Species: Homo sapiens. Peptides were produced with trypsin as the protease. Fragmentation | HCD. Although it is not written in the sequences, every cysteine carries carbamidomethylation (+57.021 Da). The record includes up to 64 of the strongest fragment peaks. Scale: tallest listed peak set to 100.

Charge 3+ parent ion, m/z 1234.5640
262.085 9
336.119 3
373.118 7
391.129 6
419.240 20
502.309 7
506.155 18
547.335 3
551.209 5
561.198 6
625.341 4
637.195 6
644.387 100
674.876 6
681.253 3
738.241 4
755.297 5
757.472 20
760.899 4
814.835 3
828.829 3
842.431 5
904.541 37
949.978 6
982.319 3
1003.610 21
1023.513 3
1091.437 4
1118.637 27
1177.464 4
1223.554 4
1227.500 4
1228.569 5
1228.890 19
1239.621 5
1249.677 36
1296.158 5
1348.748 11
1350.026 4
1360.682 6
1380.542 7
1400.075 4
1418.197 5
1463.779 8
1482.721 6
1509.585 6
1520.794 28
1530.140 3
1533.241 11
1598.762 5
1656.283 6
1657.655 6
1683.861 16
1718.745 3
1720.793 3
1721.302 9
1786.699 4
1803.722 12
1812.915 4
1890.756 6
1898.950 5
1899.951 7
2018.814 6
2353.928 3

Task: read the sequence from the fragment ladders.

Precursor neutral mass is 3700.670 Da (m/z 1234.5640, charge state 3+).

We read the y series from the C-terminus, starting from water plus a proton (19.018):
y(n) 419.240: +400.222 = a gap of unknown composition
y(n) 547.335: +128.095 = K
y(n) 644.387: +97.052 = P
y(n) 757.472: +113.085 = L/I
y(n) 904.541: +147.069 = F
y(n) 1003.610: +99.069 = V
y(n) 1118.637: +115.027 = D
y(n) 1249.677: +131.040 = M
y(n) 1348.748: +99.071 = V
y(n) 1463.779: +115.031 = D
y(n) 1520.794: +57.015 = G
y(n) 1683.861: +163.067 = Y
y(n) 1898.950: +215.089 = a gap, perhaps N + T, or Q + S
From the final y ion to the full peptide (MH+): 1802.73 = a gap of unknown composition

From the N-terminus, the b series, with one proton (1.007) as its origin:
b2 262.085: +261.078 = a gap, perhaps C(+57.02) + T, or M(+15.99) + N
b3 391.129: +129.044 = E
b4 506.155: +115.026 = D
b5 637.195: +131.040 = M
b6 738.241: +101.046 = T
b8 982.319: +244.078 = a gap, perhaps D + E, or M(+15.99) + P
b(n) 1380.542: +398.223 = a gap of unknown composition
b(n) 1509.585: +129.043 = E
b(n) 1803.722: +294.137 = a mass that would fit F + F
b(n) 1890.756: +87.034 = S
b(n) 2018.814: +128.058 = Q
b(n) 2353.928: +335.114 = a gap of unknown composition

Together the steps give (261.078 Da)EDMT(244.078 Da)(398.223 Da)E(294.137 Da)SQYGDVMDVFLPK(400.222 Da), with each open stretch written as its mass. Any L could be I.

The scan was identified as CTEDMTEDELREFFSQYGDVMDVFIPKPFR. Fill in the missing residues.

- C[Carbamidomethyl]T: calculated 261.078, observed 261.078
- ED: calculated 244.070, observed 244.078
- ELR: calculated 398.228, observed 398.223
- FF: calculated 294.137, observed 294.137
- PFR: calculated 400.222, observed 400.222
Total: 3700.652 Da calculated, 3700.670 Da from the precursor.

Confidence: 0.99
Assigned peaks:
b(2)	262.085
internal YGD	336.119
b(3)-H2O	373.118
b(3)	391.129
y(3)	419.240
y(8)++	502.309
b(4)	506.155
y(4)	547.335
y(10)++	625.341
b(5)	637.195
y(5)	644.387
y(11)++	674.876
b(6)	738.241
b(12)++	755.297
y(6)	757.472
y(13)++	760.899
b(13)++	828.829
y(14)++	842.431
y(7)	904.541
y(16)++	949.978
b(8)	982.319
y(8)	1003.610
y(17)++	1023.513
b(17)++	1091.437
y(9)	1118.637
b(19)++	1177.464
p-NH3+++	1228.890
y(20)++	1239.621
y(10)	1249.677
y(21)++	1296.158
y(11)	1348.748
b(22)++	1350.026
y(22)++	1360.682
b(11)	1380.542
y(23)++	1418.197
y(12)	1463.779
y(24)++	1482.721
b(12)	1509.585
y(13)	1520.794
y(25)++	1533.241
y(26)++	1598.762
y(27)++	1656.283
y(14)	1683.861
y(28)++	1720.793
y(28)++ isotope	1721.302
b(14)-NH3	1786.699
b(14)	1803.722
b(15)	1890.756
y(16)	1898.950
y(16) isotope	1899.951
b(16)	2018.814
b(19)	2353.928